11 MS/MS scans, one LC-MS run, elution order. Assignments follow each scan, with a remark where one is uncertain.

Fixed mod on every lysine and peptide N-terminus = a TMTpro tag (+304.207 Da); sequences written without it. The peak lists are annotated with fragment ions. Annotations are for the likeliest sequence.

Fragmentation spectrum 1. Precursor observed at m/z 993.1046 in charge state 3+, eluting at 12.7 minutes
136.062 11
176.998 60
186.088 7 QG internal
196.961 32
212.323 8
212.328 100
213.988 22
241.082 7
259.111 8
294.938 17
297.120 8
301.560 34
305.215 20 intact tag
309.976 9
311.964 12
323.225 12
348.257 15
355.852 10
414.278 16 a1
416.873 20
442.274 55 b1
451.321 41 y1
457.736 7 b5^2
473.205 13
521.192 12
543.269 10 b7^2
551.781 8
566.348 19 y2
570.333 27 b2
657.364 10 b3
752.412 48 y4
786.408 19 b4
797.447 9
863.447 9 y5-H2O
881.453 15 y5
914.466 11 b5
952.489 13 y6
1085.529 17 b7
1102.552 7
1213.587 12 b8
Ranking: {"HQSEQGNQGQES(+79.97)DSEAEGEDK": 0.55, "HQSEQGNQGQESDS(+79.97)EAEGEDK": 0.45}
The site of the modification is ambiguous.
Precursor neutral mass: 2976.292 Da

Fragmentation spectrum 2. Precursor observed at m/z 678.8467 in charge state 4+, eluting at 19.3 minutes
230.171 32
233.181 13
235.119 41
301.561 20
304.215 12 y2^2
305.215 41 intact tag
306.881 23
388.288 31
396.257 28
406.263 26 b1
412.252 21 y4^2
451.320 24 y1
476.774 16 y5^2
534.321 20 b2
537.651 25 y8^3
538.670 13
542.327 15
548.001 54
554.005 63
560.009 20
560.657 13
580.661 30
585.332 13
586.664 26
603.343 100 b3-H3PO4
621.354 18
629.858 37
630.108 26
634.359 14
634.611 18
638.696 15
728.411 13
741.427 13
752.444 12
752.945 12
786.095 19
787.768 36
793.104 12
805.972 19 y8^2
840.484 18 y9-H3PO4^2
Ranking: {"TQS(+79.97)PHS(+79.97)PKEESERK": 0.99}
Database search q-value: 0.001
Precursor neutral mass: 2711.358 Da
Residues the ladder does not order: S3-S6, P7-E9, S11-E12

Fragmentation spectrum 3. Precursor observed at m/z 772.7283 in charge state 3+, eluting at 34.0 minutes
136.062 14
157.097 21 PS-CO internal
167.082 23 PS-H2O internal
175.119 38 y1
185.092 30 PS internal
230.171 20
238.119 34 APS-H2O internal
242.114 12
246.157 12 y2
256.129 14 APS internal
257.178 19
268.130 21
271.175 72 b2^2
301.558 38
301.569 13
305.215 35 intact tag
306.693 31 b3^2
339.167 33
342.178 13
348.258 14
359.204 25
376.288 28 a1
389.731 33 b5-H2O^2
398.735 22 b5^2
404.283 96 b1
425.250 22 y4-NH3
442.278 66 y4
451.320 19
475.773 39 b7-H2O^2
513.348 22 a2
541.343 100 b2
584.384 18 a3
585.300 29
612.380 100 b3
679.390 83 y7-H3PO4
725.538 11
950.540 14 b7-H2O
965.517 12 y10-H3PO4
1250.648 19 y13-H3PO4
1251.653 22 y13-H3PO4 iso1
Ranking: {"VHAPSATPSTSAQPAS(+79.97)PVAR": 0.98}
Precursor neutral mass: 2315.163 Da
Residues the ladder does not order: P4-S5, A6-S16, P17-V18

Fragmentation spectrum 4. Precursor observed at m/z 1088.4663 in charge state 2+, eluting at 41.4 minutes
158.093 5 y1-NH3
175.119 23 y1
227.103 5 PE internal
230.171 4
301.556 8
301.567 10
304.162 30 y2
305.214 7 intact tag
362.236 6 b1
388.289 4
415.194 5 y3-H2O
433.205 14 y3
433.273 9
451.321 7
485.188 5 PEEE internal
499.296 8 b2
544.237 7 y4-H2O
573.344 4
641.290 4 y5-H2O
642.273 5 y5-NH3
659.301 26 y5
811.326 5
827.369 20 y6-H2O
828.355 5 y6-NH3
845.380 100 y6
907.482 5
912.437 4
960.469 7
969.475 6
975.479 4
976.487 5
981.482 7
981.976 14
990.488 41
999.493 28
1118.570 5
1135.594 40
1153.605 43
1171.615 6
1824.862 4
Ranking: {"GHGS(+79.97)RGS(+79.97)LDWPEEER": 0.99}
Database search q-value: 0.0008
Precursor neutral mass: 2174.918 Da
Residues the ladder does not order: G3-D9, P11-E12

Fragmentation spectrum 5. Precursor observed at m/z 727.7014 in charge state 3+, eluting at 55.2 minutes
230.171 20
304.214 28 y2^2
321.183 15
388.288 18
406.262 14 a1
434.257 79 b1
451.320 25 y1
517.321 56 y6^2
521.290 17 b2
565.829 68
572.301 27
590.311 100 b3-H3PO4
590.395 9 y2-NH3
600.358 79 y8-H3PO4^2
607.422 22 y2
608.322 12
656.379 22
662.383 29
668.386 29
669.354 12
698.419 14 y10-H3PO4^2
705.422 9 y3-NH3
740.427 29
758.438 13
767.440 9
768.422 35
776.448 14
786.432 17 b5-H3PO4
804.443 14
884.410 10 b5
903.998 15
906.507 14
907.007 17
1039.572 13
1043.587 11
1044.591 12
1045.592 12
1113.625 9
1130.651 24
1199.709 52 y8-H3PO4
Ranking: {"ESS(+79.97)PVPS(+79.97)PTLDRK": 0.98}
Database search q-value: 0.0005
Precursor neutral mass: 2180.082 Da
Residues the ladder does not order: S3-V5, P6-S7, P8-D11

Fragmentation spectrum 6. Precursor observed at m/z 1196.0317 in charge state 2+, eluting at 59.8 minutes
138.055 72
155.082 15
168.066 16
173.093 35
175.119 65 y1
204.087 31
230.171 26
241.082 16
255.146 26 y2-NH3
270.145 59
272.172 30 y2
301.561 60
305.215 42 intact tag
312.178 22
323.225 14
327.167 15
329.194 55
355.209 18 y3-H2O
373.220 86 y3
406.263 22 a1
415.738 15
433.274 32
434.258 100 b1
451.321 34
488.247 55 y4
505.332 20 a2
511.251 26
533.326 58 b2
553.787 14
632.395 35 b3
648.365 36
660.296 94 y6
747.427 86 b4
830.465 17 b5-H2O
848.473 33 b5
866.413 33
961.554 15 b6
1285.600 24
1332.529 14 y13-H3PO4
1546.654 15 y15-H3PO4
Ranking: {"EVVDTLS(+79.97)NGSETDGDDTPR": 0.50, "EVVDTLSNGS(+79.97)ETDGDDTPR": 0.30, "EVVDTLSNGSET(+79.97)DGDDTPR": 0.20}
The site of the modification is ambiguous.
Precursor neutral mass: 2390.049 Da

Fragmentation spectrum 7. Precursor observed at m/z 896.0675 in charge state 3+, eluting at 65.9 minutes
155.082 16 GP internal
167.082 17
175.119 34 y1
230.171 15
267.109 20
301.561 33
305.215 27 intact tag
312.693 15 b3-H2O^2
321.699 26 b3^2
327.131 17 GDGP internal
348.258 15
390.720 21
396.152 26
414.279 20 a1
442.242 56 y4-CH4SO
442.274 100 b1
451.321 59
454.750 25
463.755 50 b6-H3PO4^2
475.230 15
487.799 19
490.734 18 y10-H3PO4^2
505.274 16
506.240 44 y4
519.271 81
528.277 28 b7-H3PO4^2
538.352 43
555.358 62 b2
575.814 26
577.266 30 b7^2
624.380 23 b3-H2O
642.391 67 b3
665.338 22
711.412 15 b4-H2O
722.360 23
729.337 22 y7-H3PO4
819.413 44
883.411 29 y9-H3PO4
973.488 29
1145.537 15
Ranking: {"HISSS(+79.97)QELLGDGPPGPGS(+79.97)PM(+15.99)SR": 0.65, "HISS(+79.97)SQELLGDGPPGPGS(+79.97)PM(+15.99)SR": 0.20, "something else": 0.15}
The site of the modification is ambiguous.
Precursor neutral mass: 2685.181 Da

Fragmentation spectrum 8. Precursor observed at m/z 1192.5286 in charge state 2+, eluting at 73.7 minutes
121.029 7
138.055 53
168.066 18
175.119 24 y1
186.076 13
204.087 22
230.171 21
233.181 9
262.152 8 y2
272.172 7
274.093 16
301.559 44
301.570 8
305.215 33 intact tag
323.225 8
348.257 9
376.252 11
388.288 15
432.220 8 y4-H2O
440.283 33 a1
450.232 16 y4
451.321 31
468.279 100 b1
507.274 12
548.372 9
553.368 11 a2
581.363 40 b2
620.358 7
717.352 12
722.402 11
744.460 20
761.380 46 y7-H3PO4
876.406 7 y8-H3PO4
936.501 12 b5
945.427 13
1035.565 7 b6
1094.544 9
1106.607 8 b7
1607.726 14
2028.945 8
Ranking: {"YLPEEVAHS(+79.97)DIS(+79.97)ETSSR": 0.75, "YLPEEVAHS(+79.97)DISETS(+79.97)SR": 0.15, "YLPEEVAHS(+79.97)DISET(+79.97)SSR": 0.05}
The site of the modification is ambiguous.
Precursor neutral mass: 2383.043 Da

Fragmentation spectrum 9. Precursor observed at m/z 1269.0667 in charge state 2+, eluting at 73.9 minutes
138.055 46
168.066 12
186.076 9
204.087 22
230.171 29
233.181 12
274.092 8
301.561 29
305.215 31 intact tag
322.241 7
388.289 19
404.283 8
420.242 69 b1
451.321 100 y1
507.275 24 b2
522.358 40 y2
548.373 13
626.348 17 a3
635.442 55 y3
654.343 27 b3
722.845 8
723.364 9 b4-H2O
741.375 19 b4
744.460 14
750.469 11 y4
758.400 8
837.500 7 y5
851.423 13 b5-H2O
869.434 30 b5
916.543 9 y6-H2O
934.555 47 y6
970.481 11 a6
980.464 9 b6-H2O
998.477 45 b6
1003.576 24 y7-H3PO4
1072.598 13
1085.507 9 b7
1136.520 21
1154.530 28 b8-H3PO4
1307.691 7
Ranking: {"DSFSQESS(+79.97)PSS(+79.97)PSDLAK": 0.80, "DSFSQESSPS(+79.97)S(+79.97)PSDLAK": 0.05, "something else": 0.15}
The site of the modification is ambiguous.
Precursor neutral mass: 2536.119 Da

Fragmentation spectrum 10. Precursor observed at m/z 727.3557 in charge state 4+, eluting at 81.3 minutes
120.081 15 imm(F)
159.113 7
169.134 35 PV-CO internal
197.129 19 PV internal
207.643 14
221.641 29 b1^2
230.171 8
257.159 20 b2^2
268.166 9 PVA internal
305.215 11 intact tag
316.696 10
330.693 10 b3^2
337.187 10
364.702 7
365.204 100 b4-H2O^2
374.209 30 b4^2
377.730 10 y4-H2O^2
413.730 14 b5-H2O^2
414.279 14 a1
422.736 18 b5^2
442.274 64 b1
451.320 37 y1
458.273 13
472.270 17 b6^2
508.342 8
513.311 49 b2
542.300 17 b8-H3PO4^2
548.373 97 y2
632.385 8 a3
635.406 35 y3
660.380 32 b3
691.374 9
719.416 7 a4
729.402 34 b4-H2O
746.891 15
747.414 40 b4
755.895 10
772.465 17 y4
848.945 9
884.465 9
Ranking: {"HAFSPVAS(+79.97)VES(+79.97)ASGETLHSPK": 0.35, "HAFSPVAS(+79.97)VESAS(+79.97)GETLHSPK": 0.35, "HAFSPVAS(+79.97)VESASGET(+79.97)LHSPK": 0.25}
The site of the modification is ambiguous.
Precursor neutral mass: 2905.394 Da

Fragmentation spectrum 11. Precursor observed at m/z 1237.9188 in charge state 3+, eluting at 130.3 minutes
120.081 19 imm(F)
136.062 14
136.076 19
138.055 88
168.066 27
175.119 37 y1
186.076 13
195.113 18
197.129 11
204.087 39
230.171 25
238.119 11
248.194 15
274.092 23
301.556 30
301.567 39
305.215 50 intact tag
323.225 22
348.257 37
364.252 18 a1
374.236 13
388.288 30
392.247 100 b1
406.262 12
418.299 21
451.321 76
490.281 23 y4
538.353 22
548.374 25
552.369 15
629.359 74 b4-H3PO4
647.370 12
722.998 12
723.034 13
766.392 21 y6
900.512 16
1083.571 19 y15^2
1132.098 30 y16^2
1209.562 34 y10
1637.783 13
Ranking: {"SPGT(+79.97)PAGEGSGS(+79.97)PPKWQIGEQEFEALMR": 0.45, "SPGTPAGEGS(+79.97)GS(+79.97)PPKWQIGEQEFEALMR": 0.30, "SPGT(+79.97)PAGEGS(+79.97)GSPPKWQIGEQEFEALMR": 0.10}
The site of the modification is ambiguous.
Precursor neutral mass: 3710.735 Da

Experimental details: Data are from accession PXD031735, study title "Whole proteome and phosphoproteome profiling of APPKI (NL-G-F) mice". Sample: Mus musculus. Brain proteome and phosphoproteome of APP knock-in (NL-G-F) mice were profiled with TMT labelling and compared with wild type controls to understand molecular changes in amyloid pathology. Sample details: material: brain. Proteolysis was carried out with trypsin. These are HCD spectra acquired on Q Exactive HF.